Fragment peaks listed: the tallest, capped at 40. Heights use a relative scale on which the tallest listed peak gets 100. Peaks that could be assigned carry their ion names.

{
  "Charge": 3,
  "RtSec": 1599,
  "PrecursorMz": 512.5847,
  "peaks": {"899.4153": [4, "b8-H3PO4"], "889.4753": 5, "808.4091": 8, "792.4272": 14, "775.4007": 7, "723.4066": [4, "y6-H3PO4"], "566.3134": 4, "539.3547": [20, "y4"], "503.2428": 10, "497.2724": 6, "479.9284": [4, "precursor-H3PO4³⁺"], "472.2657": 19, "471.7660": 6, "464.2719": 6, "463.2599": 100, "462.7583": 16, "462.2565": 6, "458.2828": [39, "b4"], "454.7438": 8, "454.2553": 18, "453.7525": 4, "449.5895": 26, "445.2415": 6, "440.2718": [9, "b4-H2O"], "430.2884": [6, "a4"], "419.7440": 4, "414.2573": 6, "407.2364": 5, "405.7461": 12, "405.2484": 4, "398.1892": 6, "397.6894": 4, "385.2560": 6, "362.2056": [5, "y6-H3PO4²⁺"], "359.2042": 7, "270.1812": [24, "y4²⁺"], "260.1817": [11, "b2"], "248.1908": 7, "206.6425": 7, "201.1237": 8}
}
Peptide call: R(+6)PPTPC(cam)S(ph)DPER(+6)K(+4) - favoured
Precursor neutral mass: 1534.732 Da

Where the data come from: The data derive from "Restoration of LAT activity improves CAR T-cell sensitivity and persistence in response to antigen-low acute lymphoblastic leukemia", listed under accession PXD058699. Source organism: Homo sapiens. The sample: strain: Jurkat (CD22BBz CAR clone) co-incubated with NALM6; material: cells; time: 15 min co-incubation; extract: phosphopeptides (TiO2 and Fe-NTA enrichment); fraction: high pH fraction 11. Enzymatic digestion was performed using trypsin. Measured on Q Exactive HF-X (HCD).